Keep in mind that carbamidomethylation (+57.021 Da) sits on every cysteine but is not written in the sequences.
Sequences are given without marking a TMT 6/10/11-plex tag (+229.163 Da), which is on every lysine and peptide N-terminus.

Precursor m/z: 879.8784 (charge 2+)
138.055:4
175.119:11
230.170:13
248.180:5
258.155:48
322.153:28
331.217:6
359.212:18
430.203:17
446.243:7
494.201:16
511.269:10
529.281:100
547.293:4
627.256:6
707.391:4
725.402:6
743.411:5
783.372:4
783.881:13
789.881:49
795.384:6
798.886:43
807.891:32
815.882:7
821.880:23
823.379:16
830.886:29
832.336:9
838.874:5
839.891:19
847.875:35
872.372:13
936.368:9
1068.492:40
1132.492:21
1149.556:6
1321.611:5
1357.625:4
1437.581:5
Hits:
1. ESTPVPET[Phospho]N[Deamidated]GDM[Oxidation]R 60%
2. EST[Phospho]PVPETNGDM[Oxidation]R selected as M+1 25%
Protein: Na(+)/H(+) exchange regulatory cofactor NHE-RF (nherf1a, Q7ZVX1)
Location: 130-142
Labelled peaks, taking the likeliest candidate: {"y1": 175.119, "intact tag": 230.170, "y2-CH4SO": 258.155, "y2": 322.153, "a1": 331.217, "b1": 359.212, "y4-CH4SO": 430.203, "b2": 446.243, "y4": 494.201, "b3-H2O": 529.281, "b3": 547.293, "b5-H2O": 725.402, "b5": 743.411, "precursor-H3PO4^2": 830.886, "precursor-CH4SO^2": 847.875}

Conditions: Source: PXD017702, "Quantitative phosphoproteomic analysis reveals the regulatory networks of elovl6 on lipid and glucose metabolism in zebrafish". Taxon: Danio rerio. Sample conditions: material: liver; extract: IMAC phosphopeptide enrichment; tmt mix: wild type and elovl6 knockout livers. Digestion was done with trypsin. Mass spectrometer Q Exactive Plus, fragmentation HCD.